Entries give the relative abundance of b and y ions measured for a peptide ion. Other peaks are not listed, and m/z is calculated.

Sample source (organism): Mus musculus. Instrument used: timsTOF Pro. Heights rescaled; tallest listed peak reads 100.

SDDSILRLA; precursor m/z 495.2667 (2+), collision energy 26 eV
	318.093 41 (b3+)
	359.240 35 (y3+)
	405.125 37 (b4+)
	472.324 84 (y4+)
	518.209 22 (b5+)
	585.408 75 (y5+)
	631.293 18 (b6+)
	672.440 100 (y6+)
	787.394 34 (b7+)
	787.467 94 (y7+)
	900.479 24 (b8+)
	902.494 35 (y8+)

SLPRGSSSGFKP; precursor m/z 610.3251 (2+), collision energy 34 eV
	391.234 20 (y3+)
	454.277 30 (b4+)
	598.331 40 (b6+)
	766.373 21 (y8+)
	772.395 34 (b8+)
	829.416 100 (b9+)
	922.474 19 (y9+)
	976.485 84 (b10+)
	1019.527 45 (y10+)
	1104.580 22 (b11+)

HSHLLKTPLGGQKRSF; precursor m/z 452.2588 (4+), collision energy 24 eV
	358.714 23 (b6++)
	362.157 30 (b3+)
	390.212 21 (y7++)
	409.219 24 (y3+)
	409.238 23 (b7++)
	446.754 21 (y8++)
	457.764 27 (b8++)
	475.241 33 (b4+)
	495.280 100 (y9++)
	514.306 24 (b9++)
	537.314 23 (y4+)
	542.817 16 (b10++)
	545.804 52 (y10++)
	571.327 4 (b11++)
	588.325 14 (b5+)
	609.851 33 (y11++)
	665.373 3 (y5+)
	666.393 28 (y12++)
	716.420 16 (b6+)
	722.394 11 (y6+)
	722.935 28 (y13++)
	779.416 43 (y7+)
	892.500 21 (y8+)
	989.553 14 (y9+)
	1090.600 19 (y10+)